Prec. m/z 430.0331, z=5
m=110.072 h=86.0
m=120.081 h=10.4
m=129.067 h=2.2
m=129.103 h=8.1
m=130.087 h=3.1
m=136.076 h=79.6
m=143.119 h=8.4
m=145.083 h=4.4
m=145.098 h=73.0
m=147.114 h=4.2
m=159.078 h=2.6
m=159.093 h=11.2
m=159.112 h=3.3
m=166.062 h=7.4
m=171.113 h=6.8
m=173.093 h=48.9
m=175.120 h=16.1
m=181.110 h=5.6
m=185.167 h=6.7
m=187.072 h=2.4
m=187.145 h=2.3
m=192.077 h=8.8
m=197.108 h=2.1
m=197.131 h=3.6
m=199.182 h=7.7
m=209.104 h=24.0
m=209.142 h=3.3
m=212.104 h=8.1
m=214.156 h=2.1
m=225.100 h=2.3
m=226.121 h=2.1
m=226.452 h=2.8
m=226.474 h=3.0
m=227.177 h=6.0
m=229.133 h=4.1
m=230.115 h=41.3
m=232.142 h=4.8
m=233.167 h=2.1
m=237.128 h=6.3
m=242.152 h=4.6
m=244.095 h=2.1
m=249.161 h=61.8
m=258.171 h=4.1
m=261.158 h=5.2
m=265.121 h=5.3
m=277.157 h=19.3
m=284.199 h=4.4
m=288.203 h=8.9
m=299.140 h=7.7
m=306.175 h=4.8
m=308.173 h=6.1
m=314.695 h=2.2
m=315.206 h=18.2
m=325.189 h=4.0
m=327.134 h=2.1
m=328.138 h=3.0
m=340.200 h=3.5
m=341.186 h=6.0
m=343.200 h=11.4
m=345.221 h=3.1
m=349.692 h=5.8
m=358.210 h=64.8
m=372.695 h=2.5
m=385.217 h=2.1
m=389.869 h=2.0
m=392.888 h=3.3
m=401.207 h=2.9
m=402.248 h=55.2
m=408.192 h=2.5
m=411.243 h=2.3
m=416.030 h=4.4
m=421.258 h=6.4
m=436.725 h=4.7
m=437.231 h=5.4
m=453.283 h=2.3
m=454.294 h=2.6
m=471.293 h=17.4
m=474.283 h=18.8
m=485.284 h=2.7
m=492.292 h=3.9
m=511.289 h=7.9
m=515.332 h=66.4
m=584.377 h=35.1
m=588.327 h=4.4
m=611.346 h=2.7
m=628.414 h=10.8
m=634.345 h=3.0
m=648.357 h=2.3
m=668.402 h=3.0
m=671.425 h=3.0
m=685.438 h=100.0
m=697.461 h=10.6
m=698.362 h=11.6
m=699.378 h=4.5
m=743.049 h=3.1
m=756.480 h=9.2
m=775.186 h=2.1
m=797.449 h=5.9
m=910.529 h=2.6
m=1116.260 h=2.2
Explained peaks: 175.120 y1; 288.203 y2; 474.283 y3; 611.346 y4; 306.175 y4^2; 349.692 y5^2; 797.449 y6; 910.529 y7; 588.327 y9^2; 209.104 b2; 308.173 b3; 421.258 b4; 492.292 b5; 372.695 b7^2; 436.725 b9^2; 229.133 y3-NH3^2; 511.289 y8-NH3^2; 181.110 a2; 244.095 int. DAG; 284.199 int. VLA; 437.231 int. HWL; 110.072 imm. H; 159.093 imm. W
Ranked matches:
* AHVLAHDAGVHQLVSHWLR: very high, 99%
Theoretical neutral mass: 2145.1344 Da; Error: -2.5 ppm; Matched intensity: 20%; Cleavages seen: 14 of 18; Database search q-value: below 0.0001; Precursor neutral mass: 2145.129 Da; Stretches of unproven order: A1-H2, H6-D7, A8-G9, H11-Q12
Likely also present: TAGLIGLGR (2+), giving 173.093 b2; 230.115 b3; 232.142 y2; 343.200 b4; 402.248 y4; 515.332 y5; 628.414 y6; 685.438 y7; 756.480 y8

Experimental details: Digest: trypsin. Fragmentation used: HCD.